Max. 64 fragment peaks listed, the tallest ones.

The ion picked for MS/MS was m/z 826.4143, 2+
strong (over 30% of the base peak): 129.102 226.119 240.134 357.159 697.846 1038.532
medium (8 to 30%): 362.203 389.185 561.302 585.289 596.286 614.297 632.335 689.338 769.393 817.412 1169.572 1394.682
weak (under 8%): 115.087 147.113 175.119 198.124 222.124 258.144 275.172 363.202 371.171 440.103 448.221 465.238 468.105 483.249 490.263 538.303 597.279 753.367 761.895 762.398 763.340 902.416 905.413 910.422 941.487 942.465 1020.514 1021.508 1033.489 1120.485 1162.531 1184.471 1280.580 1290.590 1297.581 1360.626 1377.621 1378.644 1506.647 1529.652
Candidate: EKPQMPTAHAAQSQK
Confidence: 0.99
Close rivals: none close
PTMs: none
Formula: C69H114N22O23S
Theoretical neutral mass: 1650.8148 Da
Backbone bonds with an ion: 12 of 14
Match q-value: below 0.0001
Protein match: Ubiquitin-associated protein 2 (Ubap2, Q91VX2)
Protein positions: 15-29
Ion assignments: 129.102 (y1-H2O); 147.113 (y1); 198.124 (int PQ-CO); 226.119 (int PQ); 240.134 (b2-H2O); 258.144 (b2); 275.172 (y2); 357.159 (int PQM); 362.203 (y3); 490.263 (y4); 561.302 (y5); 585.289 (y11^2+); 596.286 (b5-H2O); 614.297 (b5); 632.335 (y6); 689.338 (b13^2+); 697.846 (y13^2+); 753.367 (b14^2+); 761.895 (y14^2+); 762.398 (y14^2+ 13C); 769.393 (y7); 817.412 (prec-H2O^2+); 941.487 (y9); 1020.514 (y10-H2O); 1021.508 (y10-NH3); 1038.532 (y10); 1169.572 (y11); 1360.626 (b13-NH3); 1394.682 (y13)

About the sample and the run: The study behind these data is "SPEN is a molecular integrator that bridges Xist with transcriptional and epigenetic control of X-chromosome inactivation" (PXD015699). Taxonomy: Mus musculus. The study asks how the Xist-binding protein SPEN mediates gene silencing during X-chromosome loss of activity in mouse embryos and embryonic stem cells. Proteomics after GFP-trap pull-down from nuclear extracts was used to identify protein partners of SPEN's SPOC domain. Sample details: material: nuclear extract; extract: GFP-trap immunoprecipitate. Digestion enzyme: trypsin. Recorded with HCD fragmentation (instrument: Q Exactive HF-X).